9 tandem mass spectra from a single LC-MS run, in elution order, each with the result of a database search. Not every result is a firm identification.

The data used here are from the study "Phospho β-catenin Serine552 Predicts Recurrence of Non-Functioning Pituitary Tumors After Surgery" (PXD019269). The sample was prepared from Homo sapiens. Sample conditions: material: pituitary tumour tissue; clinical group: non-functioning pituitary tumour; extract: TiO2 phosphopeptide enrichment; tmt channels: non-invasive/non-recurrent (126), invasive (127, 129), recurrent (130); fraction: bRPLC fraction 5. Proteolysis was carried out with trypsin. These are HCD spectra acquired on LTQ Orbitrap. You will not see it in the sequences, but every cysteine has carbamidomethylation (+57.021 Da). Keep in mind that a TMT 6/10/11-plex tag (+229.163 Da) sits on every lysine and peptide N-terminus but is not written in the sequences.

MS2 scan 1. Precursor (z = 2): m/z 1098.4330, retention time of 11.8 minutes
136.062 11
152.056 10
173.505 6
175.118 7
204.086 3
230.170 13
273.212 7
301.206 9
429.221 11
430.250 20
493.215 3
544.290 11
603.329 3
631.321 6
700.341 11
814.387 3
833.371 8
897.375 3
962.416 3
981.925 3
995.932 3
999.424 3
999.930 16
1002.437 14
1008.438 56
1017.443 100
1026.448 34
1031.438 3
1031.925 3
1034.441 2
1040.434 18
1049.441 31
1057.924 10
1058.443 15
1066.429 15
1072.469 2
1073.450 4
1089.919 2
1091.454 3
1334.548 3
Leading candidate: AENSS(+79.97)NEEETSSEGNM(+15.99)R (confidence 95%)
Mods: phosphorylation on S5 and oxidation on M16; Share of listed intensity explained: 36%
Peak identities:
y1 175.118
tag ion 230.170
a1 273.212
b1 301.206
y4-CH4SO 429.221
b2 430.250
y4 493.215
b3 544.290
a4 603.329
b4 631.321
b5-H3PO4 700.341
b6-H3PO4 814.387
y8-CH4SO 833.371
y8 897.375
y9-CH4SO 962.416
prec-H3PO4++ 1049.441
prec-CH4SO++ 1066.429
b8-H3PO4 1072.469
prec-NH3++ 1089.919
y10-CH4SO 1091.454
y12-CH4SO 1334.548

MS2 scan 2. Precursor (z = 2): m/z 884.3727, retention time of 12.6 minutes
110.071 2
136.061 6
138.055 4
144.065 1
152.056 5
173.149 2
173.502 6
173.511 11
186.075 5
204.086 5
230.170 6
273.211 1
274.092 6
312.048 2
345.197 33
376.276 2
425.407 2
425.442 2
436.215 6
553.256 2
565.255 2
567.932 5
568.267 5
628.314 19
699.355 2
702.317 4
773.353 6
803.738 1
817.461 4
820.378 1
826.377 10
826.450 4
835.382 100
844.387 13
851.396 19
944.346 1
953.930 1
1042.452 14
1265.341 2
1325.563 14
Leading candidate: DPADAS(+79.97)EAHESSSR (confidence 98%)
Mods: phosphorylation on S6; Share of listed intensity explained: 62%
Peak identities:
imm H 110.071
tag ion 230.170
b1 345.197
y4 436.215
b9-H3PO4++ 553.256
y5 565.255
b4 628.314
b5 699.355
y6 702.317
y7 773.353
prec-H3PO4++ 835.382
y10-H3PO4 1042.452
y13-H3PO4 1325.563

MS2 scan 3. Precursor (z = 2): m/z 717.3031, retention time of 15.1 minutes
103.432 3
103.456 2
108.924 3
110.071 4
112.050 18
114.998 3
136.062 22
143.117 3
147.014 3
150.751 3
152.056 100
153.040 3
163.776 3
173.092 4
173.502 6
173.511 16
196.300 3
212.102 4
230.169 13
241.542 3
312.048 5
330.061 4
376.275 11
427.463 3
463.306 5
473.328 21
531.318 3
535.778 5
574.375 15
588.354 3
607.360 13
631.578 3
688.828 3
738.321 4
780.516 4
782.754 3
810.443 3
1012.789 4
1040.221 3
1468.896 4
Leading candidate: no confident match

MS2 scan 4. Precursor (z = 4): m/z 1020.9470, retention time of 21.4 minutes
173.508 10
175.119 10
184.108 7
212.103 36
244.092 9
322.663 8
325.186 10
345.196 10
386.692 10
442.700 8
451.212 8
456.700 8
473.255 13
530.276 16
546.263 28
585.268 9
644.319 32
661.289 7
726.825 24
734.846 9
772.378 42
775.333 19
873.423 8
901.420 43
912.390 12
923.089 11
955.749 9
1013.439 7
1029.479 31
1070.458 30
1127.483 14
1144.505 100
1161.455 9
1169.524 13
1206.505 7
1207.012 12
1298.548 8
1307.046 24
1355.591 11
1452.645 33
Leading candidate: no confident match

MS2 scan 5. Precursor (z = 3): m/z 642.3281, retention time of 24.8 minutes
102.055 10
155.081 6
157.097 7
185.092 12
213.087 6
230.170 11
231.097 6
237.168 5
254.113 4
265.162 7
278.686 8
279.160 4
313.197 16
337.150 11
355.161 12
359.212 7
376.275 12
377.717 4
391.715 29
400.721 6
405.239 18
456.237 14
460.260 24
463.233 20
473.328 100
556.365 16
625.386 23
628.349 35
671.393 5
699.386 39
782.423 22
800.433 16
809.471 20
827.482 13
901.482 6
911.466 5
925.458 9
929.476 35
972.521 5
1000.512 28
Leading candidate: ETPAATEAPSST(+79.97)PK (confidence 95%)
Mods: phosphorylation on T12; Share of listed intensity explained: 73%
Peak identities:
imm E 102.055
internal-PS-CO 157.097
internal-PS 185.092
internal-TE-H2O 213.087
tag ion 230.170
internal-TE 231.097
y2++ 237.168
y3-H3PO4++ 278.686
b1 359.212
y1 376.275
b2 460.260
y6++ 463.233
y2 473.328
y3-H3PO4 556.365
b4 628.349
a5 671.393
b5 699.386
b6-H2O 782.423
b6 800.433
y6-H3PO4 827.482
a7 901.482
b7-H2O 911.466
y6 925.458
b7 929.476
a8 972.521
b8 1000.512

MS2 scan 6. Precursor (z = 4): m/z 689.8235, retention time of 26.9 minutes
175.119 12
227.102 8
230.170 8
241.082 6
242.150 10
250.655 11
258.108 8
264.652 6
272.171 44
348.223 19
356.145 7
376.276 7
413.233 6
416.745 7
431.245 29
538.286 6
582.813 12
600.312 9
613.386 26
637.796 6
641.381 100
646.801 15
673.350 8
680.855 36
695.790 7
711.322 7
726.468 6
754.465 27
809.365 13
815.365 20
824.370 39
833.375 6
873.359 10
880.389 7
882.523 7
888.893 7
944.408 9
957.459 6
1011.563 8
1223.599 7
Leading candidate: GGSPIIQEPEEPSEHREESS(+79.97)PR (confidence 75%); or GGSPIIQEPEEPSEHREES(+79.97)SPR (confidence 10%); or GGSPIIQEPEEPS(+79.97)EHREESSPR (confidence 5%)
Peak identities (best match):
y1 175.119
internal-EP 227.102
tag ion 230.170
internal-IQ 242.150
internal-QE 258.108
y2 272.171
internal-EPE 356.145
b3-H2O 413.233
b3 431.245
a5 613.386
b5 641.381
y11-H3PO4++ 646.801
y11++ 695.790
y12-H3PO4++ 711.322
a6 726.468
b6 754.465
y14-H3PO4++ 824.370
y14++ 873.359
b7 882.523
y15-H3PO4++ 888.893
b8 1011.563

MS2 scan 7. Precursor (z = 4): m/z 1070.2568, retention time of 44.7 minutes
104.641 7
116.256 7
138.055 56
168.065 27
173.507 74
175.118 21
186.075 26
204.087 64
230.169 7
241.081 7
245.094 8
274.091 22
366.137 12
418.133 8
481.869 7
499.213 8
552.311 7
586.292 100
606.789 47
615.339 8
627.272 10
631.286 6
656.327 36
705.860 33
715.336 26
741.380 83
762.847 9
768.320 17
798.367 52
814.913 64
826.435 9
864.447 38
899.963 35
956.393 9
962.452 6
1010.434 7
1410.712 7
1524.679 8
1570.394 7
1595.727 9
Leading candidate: GRGDGQEAPDVVAFVAPGESQQEEPPTDNQDIEPGQER (confidence 90%)
Mods: only the fixed ones; Share of listed intensity explained: 59%
Peak identities:
y1 175.118
tag ion 230.169
internal-PGESQ 499.213
y5 586.292
b10++ 606.789
b4 615.339
internal-PGESQQ 627.272
b11++ 656.327
b12++ 705.860
y6 715.336
b13++ 741.380
y14++ 798.367
b14++ 814.913
b15++ 864.447
b16++ 899.963
b12 1410.712
y14 1595.727

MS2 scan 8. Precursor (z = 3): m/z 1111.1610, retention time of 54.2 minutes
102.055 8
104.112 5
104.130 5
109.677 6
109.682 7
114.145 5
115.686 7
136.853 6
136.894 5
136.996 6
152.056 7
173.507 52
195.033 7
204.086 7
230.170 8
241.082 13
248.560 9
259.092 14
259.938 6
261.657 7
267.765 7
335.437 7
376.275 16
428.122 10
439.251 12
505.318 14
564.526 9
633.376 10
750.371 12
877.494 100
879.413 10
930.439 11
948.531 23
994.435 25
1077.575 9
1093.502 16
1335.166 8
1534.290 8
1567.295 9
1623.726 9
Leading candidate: EM(+15.99)LMEDVGSEEEQEEEDEAPFQEK (confidence 55%); or EMLM(+15.99)EDVGSEEEQEEEDEAPFQEK (confidence 35%)
Peak identities (best match):
imm E 102.055
tag ion 230.170
internal-EE-H2O 241.082
internal-EE 259.092
y1 376.275
y5++ 439.251
y2 505.318
y3 633.376
b4 750.371
y5 877.494
b5 879.413
b6-CH4SO 930.439
y6 948.531
b6 994.435
y7 1077.575
b7 1093.502

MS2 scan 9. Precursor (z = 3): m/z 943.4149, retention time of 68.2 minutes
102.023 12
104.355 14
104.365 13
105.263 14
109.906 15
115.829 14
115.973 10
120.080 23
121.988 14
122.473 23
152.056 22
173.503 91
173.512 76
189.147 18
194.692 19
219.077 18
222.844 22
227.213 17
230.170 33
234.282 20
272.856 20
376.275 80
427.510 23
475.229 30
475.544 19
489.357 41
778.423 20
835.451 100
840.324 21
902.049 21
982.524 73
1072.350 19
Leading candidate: unassigned